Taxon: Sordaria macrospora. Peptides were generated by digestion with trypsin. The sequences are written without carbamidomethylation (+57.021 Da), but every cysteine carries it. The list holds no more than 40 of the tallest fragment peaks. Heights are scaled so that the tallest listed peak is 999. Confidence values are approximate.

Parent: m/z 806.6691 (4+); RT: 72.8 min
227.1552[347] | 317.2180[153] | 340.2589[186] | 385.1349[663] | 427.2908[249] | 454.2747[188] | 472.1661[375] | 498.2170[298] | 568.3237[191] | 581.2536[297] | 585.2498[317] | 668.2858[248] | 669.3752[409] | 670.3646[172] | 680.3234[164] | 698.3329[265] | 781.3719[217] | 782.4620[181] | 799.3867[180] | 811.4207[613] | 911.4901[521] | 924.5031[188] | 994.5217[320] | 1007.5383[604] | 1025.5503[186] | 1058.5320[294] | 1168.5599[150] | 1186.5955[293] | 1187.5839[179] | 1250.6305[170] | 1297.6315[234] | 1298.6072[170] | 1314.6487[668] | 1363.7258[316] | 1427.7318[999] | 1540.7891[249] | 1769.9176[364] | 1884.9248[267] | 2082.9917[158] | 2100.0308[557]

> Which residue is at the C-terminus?
Lysine (K)

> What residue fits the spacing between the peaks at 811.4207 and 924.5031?
The match is leucine or isoleucine (L/I): gap 113.0824, residue mass 113.0841.

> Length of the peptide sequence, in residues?
It has 30 residues.

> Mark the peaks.
317.2180 is y3 | 340.2589 is b3 | 385.1349 is int. PDGD | 427.2908 is b4 | 454.2747 is y4 | 498.2170 is int. PDGDI | 568.3237 is y5 | 669.3752 is y6 | 782.4620 is y7 | 811.4207 is b8 | 911.4901 is y8 | 924.5031 is b9 | 1007.5383 is b10-H2O | 1025.5503 is b10 | 1058.5320 is y9 | 1168.5599 is y10-H2O | 1186.5955 is y10 | 1297.6315 is y11-NH3 | 1314.6487 is y11 | 1363.7258 is y12-CH4SO | 1427.7318 is y12 | 1540.7891 is y13 | 1769.9176 is y16 | 1884.9248 is y17 | 2082.9917 is y19-NH3 | 2100.0308 is y19

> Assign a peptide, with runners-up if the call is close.
* ILISPDGDITVTNDGATILQQM(+15.99)EITNHVAK | very high